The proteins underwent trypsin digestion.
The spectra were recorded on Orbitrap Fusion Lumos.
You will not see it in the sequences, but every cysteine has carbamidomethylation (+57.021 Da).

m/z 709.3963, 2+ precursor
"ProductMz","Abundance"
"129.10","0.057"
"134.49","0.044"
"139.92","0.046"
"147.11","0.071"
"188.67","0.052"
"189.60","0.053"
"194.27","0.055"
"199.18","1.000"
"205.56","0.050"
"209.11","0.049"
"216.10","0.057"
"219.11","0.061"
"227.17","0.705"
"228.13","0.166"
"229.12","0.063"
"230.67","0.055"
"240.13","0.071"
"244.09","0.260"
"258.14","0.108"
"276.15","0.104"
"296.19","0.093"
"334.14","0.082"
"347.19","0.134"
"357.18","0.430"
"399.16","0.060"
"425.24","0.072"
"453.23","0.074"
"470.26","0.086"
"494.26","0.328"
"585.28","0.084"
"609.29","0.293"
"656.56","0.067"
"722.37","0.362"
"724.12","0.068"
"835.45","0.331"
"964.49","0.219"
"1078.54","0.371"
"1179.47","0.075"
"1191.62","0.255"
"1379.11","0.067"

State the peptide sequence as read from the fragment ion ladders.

Taking the precursor at m/z 709.3963 with its charge of 2+, we get a neutral mass of 1416.778 Da.

y series read C-terminus first; origin at water plus a proton (19.018):
y1 147.11: +128.09 = K
y2 276.15: +129.04 = E
y3 347.19: +71.04 = A
y4 494.26: +147.07 = F
y5 609.29: +115.03 = D
y6 722.37: +113.08 = L/I
y7 835.45: +113.08 = L/I
y8 964.49: +129.04 = E
y9 1078.54: +114.05 = N
y10 1191.62: +113.08 = L/I
Spacing between the final y ion and MH+: 226.17 = a mass that would fit L/I + L/I

Result: <gap 226.17>LNELLDFAEK, incomplete where a mass is shown. Mass does not tell L from I, so L stands for either.

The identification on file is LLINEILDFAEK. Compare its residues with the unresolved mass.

Gap 226.17 -> LL (226.168)
Total: 1416.786 Da calculated, 1416.778 Da from the precursor.

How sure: near certain, 99%
Assignments: 129.10 = y1-H2O, 147.11 = y1, 199.18 = a2, 216.10 = int(NE-CO), 219.11 = int(FA), 227.17 = b2, 228.13 = int(IN), 229.12 = int(LD), 244.09 = int(NE), 258.14 = y2-H2O, 276.15 = y2, 334.14 = int(DFA), 347.19 = y3, 357.18 = int(INE), 470.26 = int(LINE), 494.26 = y4, 609.29 = y5, 722.37 = y6, 835.45 = y7, 964.49 = y8, 1078.54 = y9, 1191.62 = y10